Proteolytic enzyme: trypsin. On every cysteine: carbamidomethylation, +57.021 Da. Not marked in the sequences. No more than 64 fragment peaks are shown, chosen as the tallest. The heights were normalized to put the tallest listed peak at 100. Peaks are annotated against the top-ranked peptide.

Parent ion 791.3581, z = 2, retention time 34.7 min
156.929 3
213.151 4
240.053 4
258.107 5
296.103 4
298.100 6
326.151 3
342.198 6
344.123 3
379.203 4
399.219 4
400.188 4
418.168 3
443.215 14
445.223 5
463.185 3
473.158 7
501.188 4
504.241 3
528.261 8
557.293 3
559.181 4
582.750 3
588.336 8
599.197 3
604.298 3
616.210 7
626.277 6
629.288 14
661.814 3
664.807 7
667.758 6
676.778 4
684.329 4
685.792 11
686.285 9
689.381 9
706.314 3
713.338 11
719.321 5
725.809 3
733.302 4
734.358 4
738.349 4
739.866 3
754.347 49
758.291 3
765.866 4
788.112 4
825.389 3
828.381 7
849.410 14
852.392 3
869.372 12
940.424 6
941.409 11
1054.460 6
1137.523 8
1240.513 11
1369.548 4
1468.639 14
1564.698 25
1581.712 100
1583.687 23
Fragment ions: 379.203 (y3 +FGR) | 754.347 (y6 +PDY) | 869.372 (y7 +D) | 940.424 (y8 +A) | 1054.460 (y9 +N) | 1240.513 (y11 +GE) | 1369.548 (y12 +E) | 1468.639 (y13 +V) | 342.198 (b3 +LVE) | 399.219 (b4 +G) | 528.261 (b5 +E) | 713.338 (b7 +NA) | 828.381 (b8 +D) | 676.778 (y12-NH3++) | 725.809 (y13-H2O++) | 1581.712 (prec)
Interpretation: LVEGENADPDYFGR (very high, 99%)
Modifications: none; Monoisotopic mass: 1580.7107 Da; Mass error: -5.7 ppm; Matched intensity: 46%; Bond coverage: 9 of 13; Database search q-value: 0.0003; Specificity: one end was not made by the enzyme; Stretches of unproven order: P9-Y11, F12-R14